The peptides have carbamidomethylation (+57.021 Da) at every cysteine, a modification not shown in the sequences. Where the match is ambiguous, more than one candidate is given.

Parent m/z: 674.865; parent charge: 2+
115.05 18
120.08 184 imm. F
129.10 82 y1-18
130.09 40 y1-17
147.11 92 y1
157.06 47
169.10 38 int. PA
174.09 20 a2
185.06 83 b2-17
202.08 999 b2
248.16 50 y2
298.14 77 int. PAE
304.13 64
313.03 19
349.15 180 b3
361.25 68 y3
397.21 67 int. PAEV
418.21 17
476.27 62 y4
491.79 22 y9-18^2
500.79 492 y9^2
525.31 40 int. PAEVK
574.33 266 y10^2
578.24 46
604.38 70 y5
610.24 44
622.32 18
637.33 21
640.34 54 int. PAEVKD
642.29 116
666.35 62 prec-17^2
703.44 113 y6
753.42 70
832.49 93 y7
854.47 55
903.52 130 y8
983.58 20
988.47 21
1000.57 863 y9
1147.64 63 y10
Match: SNFPAEVKDLTK
Conf.: almost certain
Calculated mass: 1347.7034 Da | Species: Homo sapiens | Neutral mass: 1347.715 Da | Order taken from the database: S1-N2

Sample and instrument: Sampled organism(s): Homo sapiens. The technique used to fragment the peptides was HCD.